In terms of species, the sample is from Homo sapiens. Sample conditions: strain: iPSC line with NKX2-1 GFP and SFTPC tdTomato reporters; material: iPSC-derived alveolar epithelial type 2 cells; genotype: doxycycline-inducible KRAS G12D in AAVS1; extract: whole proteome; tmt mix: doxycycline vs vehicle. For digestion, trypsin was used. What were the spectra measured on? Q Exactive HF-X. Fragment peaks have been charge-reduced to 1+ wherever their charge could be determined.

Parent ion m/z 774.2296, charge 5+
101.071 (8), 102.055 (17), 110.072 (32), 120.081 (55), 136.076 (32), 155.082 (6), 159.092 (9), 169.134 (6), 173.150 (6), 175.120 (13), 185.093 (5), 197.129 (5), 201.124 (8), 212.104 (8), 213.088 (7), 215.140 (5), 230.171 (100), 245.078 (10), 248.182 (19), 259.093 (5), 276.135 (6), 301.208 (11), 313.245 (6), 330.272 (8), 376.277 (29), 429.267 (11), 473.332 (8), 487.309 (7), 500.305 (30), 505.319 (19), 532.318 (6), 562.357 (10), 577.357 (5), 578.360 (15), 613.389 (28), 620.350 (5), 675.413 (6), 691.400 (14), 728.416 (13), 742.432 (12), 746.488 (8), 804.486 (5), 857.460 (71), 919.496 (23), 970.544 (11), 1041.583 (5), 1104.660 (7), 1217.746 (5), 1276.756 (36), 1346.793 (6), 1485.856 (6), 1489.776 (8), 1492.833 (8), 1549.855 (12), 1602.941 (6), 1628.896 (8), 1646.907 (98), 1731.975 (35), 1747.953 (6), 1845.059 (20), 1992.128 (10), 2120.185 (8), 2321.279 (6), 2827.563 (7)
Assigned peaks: 101.07 immonium Q, 102.06 immonium E, 120.08 immonium F, 155.08 internal PG, 230.17 cleaved tag, 245.08 internal ED, 276.14 internal FQ, 301.21 b_1, 376.28 y_1, 429.27 b_2, 487.31 y_2-H2O, 500.31 b_3, 505.32 y_2, 562.36 internal GFK[+229.1629], 613.39 b_4, 620.35 y_3, 691.40 internal GFK[+229.1629]E, 728.42 internal PGTDK[+229.1629], 742.43 b_5, 857.46 b_6, 919.50 y_6, 970.54 b_7, 1041.58 b_8, 1276.76 y_7, 1492.83 y_9, 1549.86 y_10, 1602.94 b_11, 1628.90 y_11-H2O, 1646.91 y_11, 1731.98 b_12, 1747.95 y_12, 1845.06 b_13, 1992.13 b_14, 2120.19 b_15
Peptide candidates:
1. [+229.1629]-AQALEDLAGFK[+229.1629]ELFQTPGTDK[+229.1629]PTTDEK[+229.1629]: 0.99
Modifications: a TMT 6/10/11-plex tag on the N-terminus, a TMT 6/10/11-plex tag on K11, a TMT 6/10/11-plex tag on K21 and a TMT 6/10/11-plex tag on K27; Precursor mass error: -0.2 ppm; Intensity explained: 73%; Protein match: Proliferation marker protein Ki-67 (MKI67, P46013); Residues: 2310-2336; Observed mass: 3866.112 Da; Order taken from the database: G9-K11, T19-D20, P22-T24